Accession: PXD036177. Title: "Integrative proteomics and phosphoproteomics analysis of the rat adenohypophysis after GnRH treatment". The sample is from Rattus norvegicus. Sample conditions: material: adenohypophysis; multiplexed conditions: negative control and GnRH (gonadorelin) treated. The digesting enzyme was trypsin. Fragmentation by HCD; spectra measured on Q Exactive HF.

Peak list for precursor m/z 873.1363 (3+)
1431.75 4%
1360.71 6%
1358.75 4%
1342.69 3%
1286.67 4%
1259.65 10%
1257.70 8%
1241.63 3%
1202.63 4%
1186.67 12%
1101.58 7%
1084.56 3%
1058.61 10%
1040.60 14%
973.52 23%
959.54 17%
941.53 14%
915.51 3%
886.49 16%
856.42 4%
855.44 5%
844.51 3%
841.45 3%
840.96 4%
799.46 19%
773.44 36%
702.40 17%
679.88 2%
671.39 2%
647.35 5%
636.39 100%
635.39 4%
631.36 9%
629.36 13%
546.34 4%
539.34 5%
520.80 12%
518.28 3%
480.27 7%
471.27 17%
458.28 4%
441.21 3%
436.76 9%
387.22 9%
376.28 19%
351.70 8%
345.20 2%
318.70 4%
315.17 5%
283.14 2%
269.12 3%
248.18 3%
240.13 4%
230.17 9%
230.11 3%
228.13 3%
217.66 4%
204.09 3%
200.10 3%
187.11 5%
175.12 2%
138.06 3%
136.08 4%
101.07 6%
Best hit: (+229.16)-SNSIAAVSVQATGTQSSYPYK(+229.16)
Probability: 0.99
Modifications: a TMT 6/10/11-plex tag on the N-terminus and a TMT 6/10/11-plex tag on K21 | Elemental formula: C109[13C]8H187N27[15N]2O38 | Calculated monoisotopic mass: 2616.3801 Da | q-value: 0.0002 | From protein: Ribokinase (Rbks, A6HA35) | Neutral mass: 2616.387 Da
Annotated peaks:
1431.75 4% [y11]
1360.71 6% [y10]
1358.75 4% [b12]
1342.69 3% [y10-18]
1286.67 4% [?]
1259.65 10% [y9]
1257.70 8% [b11]
1241.63 3% [y9-18]
1202.63 4% [y8]
1186.67 12% [b10]
1101.58 7% [y7]
1084.56 3% [y7-17]
1058.61 10% [b9]
1040.60 14% [b9-18]
973.52 23% [y6]
959.54 17% [b8]
941.53 14% [b8-18]
915.51 3% [?]
886.49 16% [y5]
856.42 4% [?]
855.44 5% [?]
844.51 3% [?]
841.45 3% [?]
840.96 4% [?]
799.46 19% [y4]
773.44 36% [b6]
702.40 17% [b5]
679.88 2% [?]
671.39 2% [?]
647.35 5% [?]
636.39 100% [y3]
635.39 4% [?]
631.36 9% [b4]
629.36 13% [?]
546.34 4% [?]
539.34 5% [y2]
520.80 12% [?]
518.28 3% [b3]
480.27 7% [?]
471.27 17% [?]
458.28 4% [?]
441.21 3% [?]
436.76 9% [?]
387.22 9% [?]
376.28 19% [y1]
351.70 8% [?]
345.20 2% [?]
318.70 4% [y3^2+]
315.17 5% [internal-NSI]
283.14 2% [?]
269.12 3% [?]
248.18 3% [?]
240.13 4% [?]
230.17 9% [whole tag]
230.11 3% [internal-TQ]
228.13 3% [internal-VQ]
217.66 4% [?]
204.09 3% [?]
200.10 3% [internal-QA]
187.11 5% [internal-VS]
175.12 2% [?]
138.06 3% [?]
136.08 4% [imm(Y)]
101.07 6% [imm(Q)]